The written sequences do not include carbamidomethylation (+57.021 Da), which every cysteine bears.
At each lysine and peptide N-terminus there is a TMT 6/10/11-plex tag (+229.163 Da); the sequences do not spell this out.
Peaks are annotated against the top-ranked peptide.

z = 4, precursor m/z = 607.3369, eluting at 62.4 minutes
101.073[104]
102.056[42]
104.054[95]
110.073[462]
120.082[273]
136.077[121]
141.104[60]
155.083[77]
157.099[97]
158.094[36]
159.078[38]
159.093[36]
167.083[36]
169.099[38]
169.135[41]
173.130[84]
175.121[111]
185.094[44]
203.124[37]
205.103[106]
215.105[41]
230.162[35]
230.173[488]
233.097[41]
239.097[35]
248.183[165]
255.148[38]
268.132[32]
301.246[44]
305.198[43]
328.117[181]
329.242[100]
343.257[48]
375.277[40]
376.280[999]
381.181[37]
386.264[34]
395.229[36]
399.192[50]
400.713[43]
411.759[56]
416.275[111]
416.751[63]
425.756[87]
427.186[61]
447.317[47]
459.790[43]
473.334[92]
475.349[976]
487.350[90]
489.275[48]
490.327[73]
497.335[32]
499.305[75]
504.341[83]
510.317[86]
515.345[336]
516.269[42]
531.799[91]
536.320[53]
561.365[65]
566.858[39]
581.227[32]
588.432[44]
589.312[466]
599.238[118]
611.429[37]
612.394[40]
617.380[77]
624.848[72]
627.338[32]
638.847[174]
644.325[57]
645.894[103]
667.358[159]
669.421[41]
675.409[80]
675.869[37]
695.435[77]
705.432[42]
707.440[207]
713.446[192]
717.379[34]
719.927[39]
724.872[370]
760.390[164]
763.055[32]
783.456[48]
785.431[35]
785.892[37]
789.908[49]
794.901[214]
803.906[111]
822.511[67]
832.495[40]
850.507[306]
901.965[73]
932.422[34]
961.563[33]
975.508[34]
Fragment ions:
mz,ion
376.28,y1+
475.35,y2+
707.44,y4+
329.24,b1+
416.28,b2+
515.35,b3+
612.39,b4+
713.45,b5+
850.51,b6+
425.76,b6++
531.80,b8++
589.31,b9++
638.85,b10++
667.36,b11++
724.87,b12++
760.39,b13++
803.91,b14++
961.56,y7-NH3+
497.34,b3-H2O+
695.44,b5-H2O+
832.50,b6-H2O+
416.75,b6-H2O++
794.90,b14-H2O++
901.97,b16-H2O++
301.25,a1+
487.35,a3+
822.51,a6+
157.10,int VG
159.08,int AS
205.10,int TM-CO
215.11,int DV
233.10,int TM
328.12,int PDD
427.19,int PDDV
599.24,int PDDVGD
104.05,imm. M
110.07,imm. H
230.17,tag ion
Peptide call: VSVPTHPDDVGDASLTMVK - 99%
Elemental formula: C100[13C]8H178N24[15N]2O34S | Monoisotopic mass: 2425.2929 Da | Mass error: +10.6 ppm | Matched intensity: 67% | Bonds covered: 16 of 18 | From protein: Versican core protein (Vcan, Q62059) | Observed mass: 2425.318 Da

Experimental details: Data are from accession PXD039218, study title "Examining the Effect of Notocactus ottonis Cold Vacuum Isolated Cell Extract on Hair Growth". Sample details: organism: Mus musculus; material: skin; treatment: vehicle (propylene glycol, ethanol, water); time: 1 week; fraction: 4. Peptides were produced with trypsin as the protease. Instrument: Q Exactive (fragmentation by HCD).